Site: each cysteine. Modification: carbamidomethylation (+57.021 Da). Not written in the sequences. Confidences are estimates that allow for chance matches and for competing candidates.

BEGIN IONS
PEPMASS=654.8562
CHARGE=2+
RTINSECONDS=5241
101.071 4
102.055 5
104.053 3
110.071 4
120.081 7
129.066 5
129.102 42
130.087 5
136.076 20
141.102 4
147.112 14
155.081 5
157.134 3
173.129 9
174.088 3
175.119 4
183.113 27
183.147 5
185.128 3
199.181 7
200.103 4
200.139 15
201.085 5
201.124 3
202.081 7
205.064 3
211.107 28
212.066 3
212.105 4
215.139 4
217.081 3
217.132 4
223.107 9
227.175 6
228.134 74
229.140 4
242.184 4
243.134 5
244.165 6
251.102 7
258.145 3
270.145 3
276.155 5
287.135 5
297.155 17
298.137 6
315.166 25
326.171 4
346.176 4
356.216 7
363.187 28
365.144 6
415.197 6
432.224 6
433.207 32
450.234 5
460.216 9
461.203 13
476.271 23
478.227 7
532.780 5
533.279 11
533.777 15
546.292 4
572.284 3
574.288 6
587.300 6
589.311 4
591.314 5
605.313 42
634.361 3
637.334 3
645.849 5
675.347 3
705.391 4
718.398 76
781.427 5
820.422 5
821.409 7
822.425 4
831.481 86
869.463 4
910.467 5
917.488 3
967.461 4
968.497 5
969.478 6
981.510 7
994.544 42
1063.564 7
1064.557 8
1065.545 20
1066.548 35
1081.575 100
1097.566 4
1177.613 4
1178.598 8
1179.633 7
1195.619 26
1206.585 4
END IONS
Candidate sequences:
- LNSYLIEISEK - 99%
Modifications: none
Chemical formula: C59H97N13O20
Error: +0.4 ppm
Explained intensity: 73%
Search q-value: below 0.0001
Observed mass: 1307.698 Da
Residues the ladder does not order: none
Peaks accounted for: 102.055 [immonium E], 129.102 [y1-H2O], 130.087 [y1-NH3], 136.076 [immonium Y], 147.112 [y1], 173.129 [internal-IS-CO], 174.088 [internal-NS-CO], 183.113 [internal-IS-H2O], 199.181 [internal-LI-CO], 200.139 [a2], 201.124 [internal-IS], 202.081 [internal-NS], 211.107 [b2-NH3], 215.139 [internal-IE-CO], 217.081 [internal-SE], 223.107 [internal-SY-CO], 227.175 [internal-LI], 228.134 [b2], 243.134 [internal-IE], 251.102 [internal-SY], 258.145 [y2-H2O], 276.155 [y2], 297.155 [b3-H2O], 298.137 [b3-NH3], 315.166 [b3], 356.216 [internal-LIE], 363.187 [y3], 365.144 [internal-NSY], 450.234 [a4], 460.216 [b4-H2O], 461.203 [b4-NH3], 476.271 [y4], 478.227 [b4], 532.780 [y9-NH3 2+], 574.288 [b5-NH3], 587.300 [y5-H2O], 589.311 [y10-H2O 2+], 591.314 [b5], 605.313 [y5], 645.849 [parent-H2O 2+], 718.398 [y6], 831.481 [y7], 994.544 [y8], 1063.564 [y9-H2O], 1064.557 [y9-NH3], 1081.575 [y9], 1177.613 [y10-H2O], 1178.598 [y10-NH3], 1195.619 [y10]

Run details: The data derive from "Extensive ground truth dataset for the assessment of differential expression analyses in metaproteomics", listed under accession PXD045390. Proteins were digested with trypsin. Data were collected with HCD fragmentation on Orbitrap Exploris 480.